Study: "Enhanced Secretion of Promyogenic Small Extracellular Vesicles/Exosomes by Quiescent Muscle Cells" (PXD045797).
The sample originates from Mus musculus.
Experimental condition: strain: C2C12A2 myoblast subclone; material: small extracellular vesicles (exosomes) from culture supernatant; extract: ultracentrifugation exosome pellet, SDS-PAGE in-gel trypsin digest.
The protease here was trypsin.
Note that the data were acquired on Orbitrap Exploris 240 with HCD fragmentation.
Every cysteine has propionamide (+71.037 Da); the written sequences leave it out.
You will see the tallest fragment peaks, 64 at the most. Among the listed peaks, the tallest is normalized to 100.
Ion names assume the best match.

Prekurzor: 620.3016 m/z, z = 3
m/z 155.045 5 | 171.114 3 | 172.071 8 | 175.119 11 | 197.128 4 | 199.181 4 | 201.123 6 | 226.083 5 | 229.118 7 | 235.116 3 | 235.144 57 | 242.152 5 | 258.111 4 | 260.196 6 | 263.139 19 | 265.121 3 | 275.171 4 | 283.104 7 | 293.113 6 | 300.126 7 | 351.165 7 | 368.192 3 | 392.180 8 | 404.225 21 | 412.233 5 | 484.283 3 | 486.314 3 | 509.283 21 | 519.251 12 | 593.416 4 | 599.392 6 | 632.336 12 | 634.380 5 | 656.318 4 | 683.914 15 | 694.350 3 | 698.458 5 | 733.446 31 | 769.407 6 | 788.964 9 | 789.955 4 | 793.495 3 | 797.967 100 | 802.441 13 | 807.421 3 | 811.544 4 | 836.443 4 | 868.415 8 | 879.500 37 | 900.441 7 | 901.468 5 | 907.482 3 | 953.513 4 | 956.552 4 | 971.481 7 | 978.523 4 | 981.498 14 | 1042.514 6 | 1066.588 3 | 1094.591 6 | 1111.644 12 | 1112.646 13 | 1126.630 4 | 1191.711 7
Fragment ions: 509.283 -> y4+; 172.071 -> b2+; 971.481 -> y8+; 900.441 -> y7+; 283.104 -> b3-NH3+; 769.407 -> y6+; 1042.514 -> y9+; 155.045 -> b2-NH3+; 412.233 -> y3+; 656.318 -> y5+; 275.171 -> y2+; 978.523 -> y9-CH4SO+; 836.443 -> y7-CH4SO+; 907.482 -> y8-CH4SO+
Candidate peptides:
  GNQLQEFAAMLM[+15.9949]PHQK | 0.90
PTMs: oxidation on M12; Elemental formula: C80H127N23O24S2; Monoisotopic mass: 1857.8866 Da; Source protein: COP9 signalosome complex subunit 4 (Cops4, O88544); Taxon: Mus musculus; Order not fixed by the main ion series: G1-N2, Q3-F7, Q15-K16